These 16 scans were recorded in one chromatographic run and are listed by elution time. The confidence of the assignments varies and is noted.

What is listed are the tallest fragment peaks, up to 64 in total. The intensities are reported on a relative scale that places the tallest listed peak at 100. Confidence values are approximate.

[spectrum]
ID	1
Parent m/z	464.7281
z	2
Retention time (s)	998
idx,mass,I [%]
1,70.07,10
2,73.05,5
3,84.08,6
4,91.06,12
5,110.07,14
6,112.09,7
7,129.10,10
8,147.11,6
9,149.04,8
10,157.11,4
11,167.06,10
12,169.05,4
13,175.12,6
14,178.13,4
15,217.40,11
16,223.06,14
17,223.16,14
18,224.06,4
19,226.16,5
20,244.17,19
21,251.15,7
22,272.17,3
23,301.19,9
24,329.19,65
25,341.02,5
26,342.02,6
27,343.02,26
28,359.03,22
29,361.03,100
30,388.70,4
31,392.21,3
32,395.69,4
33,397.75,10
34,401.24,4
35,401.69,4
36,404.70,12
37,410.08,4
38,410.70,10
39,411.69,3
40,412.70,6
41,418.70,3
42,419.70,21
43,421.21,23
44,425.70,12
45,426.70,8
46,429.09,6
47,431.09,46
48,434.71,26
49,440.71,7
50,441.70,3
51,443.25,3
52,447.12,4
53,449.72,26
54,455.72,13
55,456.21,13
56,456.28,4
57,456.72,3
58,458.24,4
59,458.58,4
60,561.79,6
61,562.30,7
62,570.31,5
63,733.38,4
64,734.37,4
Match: no peptide assigned
Observed mass: 927.442 Da

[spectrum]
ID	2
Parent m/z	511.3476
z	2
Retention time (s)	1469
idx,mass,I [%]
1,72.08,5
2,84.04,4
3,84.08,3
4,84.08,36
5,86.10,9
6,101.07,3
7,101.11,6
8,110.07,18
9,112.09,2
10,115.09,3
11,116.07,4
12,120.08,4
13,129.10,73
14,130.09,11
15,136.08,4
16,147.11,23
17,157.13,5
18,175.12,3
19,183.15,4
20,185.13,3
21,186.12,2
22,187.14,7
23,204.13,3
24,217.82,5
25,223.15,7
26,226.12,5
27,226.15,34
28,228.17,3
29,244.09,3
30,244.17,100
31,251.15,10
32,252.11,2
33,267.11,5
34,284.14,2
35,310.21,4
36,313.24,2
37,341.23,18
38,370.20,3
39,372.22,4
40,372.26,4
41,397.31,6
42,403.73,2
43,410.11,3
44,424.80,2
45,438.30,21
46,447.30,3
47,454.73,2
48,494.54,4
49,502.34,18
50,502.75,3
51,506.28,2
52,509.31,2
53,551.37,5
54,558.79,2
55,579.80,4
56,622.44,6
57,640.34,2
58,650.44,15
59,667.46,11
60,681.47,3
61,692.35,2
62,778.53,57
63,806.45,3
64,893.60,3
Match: no reliable match
Observed mass: 1020.681 Da

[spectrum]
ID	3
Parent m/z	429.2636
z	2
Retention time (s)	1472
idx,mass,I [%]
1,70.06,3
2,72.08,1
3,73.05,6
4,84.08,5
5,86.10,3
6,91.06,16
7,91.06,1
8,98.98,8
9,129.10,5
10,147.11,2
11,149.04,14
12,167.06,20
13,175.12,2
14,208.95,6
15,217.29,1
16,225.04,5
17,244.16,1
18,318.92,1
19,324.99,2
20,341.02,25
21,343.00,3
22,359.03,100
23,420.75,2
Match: KDNILVR
Posterior probability: 0.25
Alternative assignments: anything else (confidence 0.75)
Observed mass: 856.513 Da
Peaks accounted for: 175.12 y(1), 420.75 precursor-17(2+), 72.08 Imm-V, 84.08 Imm-K-17, 86.10 Imm-L/I

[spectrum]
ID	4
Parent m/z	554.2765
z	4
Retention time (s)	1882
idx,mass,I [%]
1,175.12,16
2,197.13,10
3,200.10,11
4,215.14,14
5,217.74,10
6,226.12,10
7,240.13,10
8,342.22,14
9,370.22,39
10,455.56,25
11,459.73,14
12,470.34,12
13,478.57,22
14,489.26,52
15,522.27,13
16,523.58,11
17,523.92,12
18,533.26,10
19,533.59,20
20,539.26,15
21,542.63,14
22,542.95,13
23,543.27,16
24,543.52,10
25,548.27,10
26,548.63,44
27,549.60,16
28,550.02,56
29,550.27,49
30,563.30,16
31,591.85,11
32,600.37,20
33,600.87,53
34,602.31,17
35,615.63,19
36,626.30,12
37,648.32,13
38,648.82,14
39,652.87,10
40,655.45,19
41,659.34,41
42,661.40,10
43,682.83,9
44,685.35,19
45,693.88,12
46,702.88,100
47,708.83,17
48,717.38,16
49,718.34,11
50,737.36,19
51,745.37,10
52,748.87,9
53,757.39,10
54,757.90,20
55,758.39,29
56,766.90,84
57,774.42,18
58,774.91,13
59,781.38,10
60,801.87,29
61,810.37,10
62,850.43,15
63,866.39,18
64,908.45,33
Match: no peptide assigned
Observed mass: 2213.077 Da

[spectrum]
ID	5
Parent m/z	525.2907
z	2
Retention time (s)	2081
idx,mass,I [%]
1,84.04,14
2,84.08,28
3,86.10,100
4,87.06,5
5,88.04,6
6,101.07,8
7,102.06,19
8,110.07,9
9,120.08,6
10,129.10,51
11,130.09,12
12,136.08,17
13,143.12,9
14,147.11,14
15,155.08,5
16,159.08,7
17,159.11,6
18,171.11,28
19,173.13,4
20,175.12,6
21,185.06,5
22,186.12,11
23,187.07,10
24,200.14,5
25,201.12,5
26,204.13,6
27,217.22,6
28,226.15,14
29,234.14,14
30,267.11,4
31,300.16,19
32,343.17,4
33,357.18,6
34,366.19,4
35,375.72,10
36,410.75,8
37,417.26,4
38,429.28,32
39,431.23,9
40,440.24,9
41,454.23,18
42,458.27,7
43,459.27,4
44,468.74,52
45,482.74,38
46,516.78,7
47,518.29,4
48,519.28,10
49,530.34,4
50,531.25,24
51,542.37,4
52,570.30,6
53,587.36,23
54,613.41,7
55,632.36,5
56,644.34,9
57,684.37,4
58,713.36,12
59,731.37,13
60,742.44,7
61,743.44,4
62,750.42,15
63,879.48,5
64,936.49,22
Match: VAEAFARTGK
Posterior probability: 0.50
Alternative assignments: anything else (confidence 0.50)
Observed mass: 1048.567 Da
Peaks accounted for: 147.11 y(1), 204.13 y(2), 750.42 y(7), 375.72 y(7)(2+), 879.48 y(8), 440.24 y(8)(2+), 171.11 b(2), 300.16 b(3), 129.10 y(1)-18, 130.09 y(1)-17, 186.12 y(2)-18, 431.23 y(8)-18(2+), 143.12 a(2), 516.78 precursor-17(2+), 84.04 Imm-E-18, 84.08 Imm-K-17, 102.06 Imm-E, 120.08 Imm-F

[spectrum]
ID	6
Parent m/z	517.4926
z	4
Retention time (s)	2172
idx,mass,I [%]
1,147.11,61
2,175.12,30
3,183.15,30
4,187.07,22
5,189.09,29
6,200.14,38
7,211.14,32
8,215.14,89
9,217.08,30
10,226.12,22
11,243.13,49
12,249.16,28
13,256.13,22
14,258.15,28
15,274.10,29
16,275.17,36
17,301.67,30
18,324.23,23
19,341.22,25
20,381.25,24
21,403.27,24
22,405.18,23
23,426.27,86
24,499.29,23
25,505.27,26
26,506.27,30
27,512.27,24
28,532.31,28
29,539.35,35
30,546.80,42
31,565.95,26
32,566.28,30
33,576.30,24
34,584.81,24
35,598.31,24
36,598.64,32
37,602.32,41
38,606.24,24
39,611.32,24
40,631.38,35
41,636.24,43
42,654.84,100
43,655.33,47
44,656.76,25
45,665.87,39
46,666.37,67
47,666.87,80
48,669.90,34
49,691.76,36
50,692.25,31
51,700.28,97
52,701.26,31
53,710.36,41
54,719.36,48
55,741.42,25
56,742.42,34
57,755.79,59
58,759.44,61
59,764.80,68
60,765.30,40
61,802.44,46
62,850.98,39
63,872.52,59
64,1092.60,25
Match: none found
Observed mass: 2065.941 Da

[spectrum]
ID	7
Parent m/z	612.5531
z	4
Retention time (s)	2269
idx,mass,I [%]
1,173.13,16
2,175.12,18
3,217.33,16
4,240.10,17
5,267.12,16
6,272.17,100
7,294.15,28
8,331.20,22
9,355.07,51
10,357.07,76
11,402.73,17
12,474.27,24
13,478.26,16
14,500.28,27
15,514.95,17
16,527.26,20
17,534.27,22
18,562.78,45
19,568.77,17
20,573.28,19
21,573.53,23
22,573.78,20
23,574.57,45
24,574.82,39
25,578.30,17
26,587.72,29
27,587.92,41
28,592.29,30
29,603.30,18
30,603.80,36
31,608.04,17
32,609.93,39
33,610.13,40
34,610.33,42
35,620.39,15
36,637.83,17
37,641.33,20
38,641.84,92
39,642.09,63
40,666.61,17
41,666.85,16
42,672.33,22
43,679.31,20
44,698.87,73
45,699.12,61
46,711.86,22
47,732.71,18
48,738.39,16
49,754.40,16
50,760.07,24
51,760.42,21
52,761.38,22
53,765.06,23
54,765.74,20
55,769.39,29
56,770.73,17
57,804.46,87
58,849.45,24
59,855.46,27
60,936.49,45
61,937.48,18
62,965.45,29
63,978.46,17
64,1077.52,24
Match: unidentified
Observed mass: 2446.183 Da

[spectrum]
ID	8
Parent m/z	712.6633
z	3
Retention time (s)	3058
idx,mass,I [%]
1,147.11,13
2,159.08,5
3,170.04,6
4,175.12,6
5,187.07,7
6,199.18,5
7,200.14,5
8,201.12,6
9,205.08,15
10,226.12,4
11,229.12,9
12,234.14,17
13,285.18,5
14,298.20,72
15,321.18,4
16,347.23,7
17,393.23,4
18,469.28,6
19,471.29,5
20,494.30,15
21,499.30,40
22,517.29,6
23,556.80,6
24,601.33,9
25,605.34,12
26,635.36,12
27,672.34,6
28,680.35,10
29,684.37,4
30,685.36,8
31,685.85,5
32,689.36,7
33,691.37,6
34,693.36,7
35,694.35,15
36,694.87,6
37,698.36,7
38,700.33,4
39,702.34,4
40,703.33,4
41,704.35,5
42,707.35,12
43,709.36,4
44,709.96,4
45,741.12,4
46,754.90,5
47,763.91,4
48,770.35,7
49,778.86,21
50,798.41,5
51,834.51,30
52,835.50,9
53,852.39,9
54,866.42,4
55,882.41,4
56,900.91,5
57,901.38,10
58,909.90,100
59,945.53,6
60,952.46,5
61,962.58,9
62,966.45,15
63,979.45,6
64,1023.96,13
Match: RHVLEYNEERDDFDLDA
Posterior probability: 0.85
Alternative assignments: anything else (confidence 0.15)
Elemental formula: C91H134N26O34
Taxon: Mus musculus
Observed mass: 2134.968 Da
Peaks accounted for: 205.08 y(2), 393.23 b(3), 635.36 b(5), 778.86 b(12)(2+), 852.39 b(13)(2+), 909.90 b(14)(2+), 966.45 b(15)(2+), 1023.96 b(16)(2+), 187.07 y(2)-18, 900.91 b(14)-18(2+)

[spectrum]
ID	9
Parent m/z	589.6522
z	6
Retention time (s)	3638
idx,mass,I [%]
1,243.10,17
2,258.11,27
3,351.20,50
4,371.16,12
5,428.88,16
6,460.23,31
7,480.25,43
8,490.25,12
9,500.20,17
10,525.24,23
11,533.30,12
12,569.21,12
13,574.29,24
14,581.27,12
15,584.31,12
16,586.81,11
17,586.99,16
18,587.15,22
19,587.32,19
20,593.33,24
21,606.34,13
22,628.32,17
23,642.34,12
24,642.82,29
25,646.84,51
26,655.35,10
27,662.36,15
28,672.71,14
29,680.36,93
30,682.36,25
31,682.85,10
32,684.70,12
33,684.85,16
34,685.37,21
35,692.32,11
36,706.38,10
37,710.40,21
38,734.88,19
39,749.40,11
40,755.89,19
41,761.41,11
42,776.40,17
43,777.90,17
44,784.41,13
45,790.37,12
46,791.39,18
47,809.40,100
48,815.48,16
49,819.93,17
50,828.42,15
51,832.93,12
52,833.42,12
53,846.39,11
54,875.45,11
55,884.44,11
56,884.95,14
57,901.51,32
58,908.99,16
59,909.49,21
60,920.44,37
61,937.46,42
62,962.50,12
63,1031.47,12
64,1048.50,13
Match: unassigned
Observed mass: 3531.870 Da

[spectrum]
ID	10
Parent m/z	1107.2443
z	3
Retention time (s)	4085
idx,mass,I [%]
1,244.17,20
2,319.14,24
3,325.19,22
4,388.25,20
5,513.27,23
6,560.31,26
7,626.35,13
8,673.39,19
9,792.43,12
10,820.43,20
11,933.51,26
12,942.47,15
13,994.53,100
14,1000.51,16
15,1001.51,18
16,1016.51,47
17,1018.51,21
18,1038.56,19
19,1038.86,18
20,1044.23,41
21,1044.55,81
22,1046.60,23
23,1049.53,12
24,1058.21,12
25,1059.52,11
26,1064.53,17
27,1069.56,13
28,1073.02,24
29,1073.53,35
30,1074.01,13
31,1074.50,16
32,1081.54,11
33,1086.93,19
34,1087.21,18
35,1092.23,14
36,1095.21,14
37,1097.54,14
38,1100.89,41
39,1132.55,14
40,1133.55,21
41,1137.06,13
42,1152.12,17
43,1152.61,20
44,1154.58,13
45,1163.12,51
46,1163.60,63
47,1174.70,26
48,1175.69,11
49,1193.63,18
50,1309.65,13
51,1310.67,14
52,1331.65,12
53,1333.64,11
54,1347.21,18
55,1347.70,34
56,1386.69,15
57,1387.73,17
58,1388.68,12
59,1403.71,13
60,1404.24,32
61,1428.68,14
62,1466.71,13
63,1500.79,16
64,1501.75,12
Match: no peptide assigned
Observed mass: 3318.711 Da

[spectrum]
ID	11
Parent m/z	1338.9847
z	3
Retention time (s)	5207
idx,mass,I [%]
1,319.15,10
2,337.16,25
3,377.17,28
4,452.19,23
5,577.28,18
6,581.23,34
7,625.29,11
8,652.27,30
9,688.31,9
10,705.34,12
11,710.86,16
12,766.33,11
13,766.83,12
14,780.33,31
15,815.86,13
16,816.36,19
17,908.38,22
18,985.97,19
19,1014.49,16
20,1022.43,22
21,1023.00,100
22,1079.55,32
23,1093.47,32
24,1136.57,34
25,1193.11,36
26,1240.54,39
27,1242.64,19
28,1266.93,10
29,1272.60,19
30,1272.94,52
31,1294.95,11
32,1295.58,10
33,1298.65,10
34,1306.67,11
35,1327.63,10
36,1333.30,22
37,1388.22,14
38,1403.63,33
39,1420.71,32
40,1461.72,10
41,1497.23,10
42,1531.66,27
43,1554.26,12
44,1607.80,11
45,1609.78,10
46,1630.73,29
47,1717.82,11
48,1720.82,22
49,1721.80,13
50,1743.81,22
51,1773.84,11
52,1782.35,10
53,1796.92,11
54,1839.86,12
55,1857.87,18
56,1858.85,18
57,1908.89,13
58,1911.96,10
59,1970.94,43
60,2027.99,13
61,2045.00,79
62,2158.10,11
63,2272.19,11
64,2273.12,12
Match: no reliable match
Observed mass: 4013.932 Da

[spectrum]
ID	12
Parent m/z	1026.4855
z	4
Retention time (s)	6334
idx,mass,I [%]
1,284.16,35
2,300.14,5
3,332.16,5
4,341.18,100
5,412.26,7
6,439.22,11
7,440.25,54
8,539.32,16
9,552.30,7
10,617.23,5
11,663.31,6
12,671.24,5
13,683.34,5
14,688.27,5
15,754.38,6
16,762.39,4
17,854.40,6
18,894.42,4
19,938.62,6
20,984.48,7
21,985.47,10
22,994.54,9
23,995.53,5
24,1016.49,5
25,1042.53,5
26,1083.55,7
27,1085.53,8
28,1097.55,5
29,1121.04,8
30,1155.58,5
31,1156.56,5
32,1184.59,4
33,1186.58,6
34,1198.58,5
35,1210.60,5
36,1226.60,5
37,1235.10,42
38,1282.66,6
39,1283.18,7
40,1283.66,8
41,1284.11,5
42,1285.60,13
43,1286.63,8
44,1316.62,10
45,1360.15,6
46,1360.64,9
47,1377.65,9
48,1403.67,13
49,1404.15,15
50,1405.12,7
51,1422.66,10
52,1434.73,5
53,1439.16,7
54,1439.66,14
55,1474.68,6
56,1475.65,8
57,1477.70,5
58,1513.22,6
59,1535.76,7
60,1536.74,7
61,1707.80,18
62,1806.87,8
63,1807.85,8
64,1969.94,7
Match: unassigned
Observed mass: 4101.913 Da

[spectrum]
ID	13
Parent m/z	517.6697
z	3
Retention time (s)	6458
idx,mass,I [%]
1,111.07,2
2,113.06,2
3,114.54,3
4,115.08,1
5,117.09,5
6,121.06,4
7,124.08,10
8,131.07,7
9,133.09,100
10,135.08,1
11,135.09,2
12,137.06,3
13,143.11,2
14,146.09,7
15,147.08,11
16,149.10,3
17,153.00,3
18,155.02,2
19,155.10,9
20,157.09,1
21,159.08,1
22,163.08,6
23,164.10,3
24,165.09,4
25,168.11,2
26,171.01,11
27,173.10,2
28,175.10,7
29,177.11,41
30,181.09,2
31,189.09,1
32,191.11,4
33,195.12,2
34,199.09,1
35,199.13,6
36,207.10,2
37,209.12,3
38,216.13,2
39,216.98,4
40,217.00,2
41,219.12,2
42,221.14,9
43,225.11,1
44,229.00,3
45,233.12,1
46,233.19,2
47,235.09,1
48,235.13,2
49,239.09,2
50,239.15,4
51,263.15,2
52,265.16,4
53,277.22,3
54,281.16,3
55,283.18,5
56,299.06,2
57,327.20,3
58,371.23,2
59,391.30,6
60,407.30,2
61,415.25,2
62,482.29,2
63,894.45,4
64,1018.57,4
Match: unassigned
Observed mass: 1549.987 Da

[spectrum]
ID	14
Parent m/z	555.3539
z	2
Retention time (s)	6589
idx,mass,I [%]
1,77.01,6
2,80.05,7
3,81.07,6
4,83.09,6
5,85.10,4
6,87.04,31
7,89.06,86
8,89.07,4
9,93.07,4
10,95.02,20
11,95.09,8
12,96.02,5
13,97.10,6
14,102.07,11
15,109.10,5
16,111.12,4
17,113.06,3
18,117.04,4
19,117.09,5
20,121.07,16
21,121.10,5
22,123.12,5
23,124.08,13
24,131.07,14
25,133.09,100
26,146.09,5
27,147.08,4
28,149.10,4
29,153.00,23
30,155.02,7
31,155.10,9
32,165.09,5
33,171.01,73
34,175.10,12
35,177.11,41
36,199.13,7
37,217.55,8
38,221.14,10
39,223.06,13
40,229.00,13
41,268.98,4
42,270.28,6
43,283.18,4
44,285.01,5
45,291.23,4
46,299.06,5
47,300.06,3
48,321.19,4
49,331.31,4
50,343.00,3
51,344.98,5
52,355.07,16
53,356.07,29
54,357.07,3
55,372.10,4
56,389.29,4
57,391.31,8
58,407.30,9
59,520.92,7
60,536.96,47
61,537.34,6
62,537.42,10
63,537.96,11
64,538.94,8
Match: unassigned
Observed mass: 1108.693 Da

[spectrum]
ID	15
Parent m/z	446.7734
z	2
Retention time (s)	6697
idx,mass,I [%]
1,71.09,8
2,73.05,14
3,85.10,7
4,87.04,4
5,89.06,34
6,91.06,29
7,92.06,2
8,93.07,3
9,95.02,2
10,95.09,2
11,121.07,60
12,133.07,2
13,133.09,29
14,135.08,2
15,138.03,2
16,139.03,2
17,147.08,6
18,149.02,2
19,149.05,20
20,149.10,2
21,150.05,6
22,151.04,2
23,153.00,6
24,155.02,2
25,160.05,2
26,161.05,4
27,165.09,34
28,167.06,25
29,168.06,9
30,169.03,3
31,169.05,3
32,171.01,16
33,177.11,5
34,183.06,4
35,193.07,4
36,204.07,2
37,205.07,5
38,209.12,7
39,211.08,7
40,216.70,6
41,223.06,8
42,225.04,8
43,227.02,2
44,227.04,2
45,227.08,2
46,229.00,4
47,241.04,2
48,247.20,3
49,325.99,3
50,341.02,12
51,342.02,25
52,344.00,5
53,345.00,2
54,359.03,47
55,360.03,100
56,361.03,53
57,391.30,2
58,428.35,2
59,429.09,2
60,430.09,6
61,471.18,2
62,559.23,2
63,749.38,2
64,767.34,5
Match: none found
Observed mass: 891.532 Da

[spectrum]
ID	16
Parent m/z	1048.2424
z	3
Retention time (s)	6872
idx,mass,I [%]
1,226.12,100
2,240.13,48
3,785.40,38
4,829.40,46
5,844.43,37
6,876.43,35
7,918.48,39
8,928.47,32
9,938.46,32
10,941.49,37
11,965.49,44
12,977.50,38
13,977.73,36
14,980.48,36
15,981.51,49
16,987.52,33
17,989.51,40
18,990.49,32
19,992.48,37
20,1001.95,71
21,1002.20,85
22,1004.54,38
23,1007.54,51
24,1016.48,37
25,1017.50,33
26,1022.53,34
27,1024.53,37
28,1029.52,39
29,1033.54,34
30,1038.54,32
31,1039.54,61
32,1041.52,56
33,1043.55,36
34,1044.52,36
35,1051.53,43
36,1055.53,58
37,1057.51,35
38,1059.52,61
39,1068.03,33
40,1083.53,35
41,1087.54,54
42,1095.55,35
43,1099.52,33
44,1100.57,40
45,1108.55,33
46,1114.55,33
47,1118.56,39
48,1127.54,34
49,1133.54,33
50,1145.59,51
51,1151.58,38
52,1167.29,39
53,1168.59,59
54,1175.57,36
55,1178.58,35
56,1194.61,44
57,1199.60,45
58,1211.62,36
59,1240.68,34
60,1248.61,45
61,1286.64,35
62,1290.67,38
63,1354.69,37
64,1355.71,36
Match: no reliable match
Observed mass: 3141.705 Da

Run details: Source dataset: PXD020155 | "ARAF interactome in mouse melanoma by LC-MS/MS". Sample from Mus musculus. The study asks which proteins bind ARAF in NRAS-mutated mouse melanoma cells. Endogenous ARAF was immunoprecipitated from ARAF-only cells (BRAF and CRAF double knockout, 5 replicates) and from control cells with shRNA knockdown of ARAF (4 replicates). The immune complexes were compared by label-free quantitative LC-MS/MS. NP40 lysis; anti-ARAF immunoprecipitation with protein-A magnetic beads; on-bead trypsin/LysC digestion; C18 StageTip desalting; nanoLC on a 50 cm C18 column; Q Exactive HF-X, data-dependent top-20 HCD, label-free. The proteins had been digested by trypsin. Run on Q Exactive HF-X, fragmented with HCD.